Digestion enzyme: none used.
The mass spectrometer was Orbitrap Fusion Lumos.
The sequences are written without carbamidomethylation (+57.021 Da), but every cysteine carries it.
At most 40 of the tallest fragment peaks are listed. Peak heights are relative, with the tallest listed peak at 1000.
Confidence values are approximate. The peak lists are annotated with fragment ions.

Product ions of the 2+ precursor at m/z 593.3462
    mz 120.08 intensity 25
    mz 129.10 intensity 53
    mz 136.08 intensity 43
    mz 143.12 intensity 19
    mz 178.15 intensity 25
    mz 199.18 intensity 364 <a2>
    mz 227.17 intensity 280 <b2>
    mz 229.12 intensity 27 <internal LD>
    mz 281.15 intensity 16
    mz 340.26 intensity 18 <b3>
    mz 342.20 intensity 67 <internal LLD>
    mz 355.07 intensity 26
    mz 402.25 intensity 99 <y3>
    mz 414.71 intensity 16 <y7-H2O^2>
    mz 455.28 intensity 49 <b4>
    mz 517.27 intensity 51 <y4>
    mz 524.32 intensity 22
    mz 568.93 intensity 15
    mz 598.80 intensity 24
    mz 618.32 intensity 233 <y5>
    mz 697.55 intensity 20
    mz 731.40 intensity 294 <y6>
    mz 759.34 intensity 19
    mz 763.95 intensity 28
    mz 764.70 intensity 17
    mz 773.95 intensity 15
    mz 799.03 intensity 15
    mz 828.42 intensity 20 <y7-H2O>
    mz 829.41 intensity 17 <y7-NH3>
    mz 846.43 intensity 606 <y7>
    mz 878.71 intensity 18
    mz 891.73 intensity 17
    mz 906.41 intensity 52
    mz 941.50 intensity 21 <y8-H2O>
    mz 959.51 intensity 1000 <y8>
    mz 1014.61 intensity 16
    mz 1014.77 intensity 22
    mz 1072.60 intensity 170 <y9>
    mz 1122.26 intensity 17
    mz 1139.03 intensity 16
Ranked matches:
* ILLDLTDNRL	0.99
Molecular formula: C52H92N14O17
Mass error: +1.1 ppm
Cleavages seen: 7 of 9
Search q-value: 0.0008
Observed mass: 1184.678 Da
Residues whose order the peaks leave open: N8-L10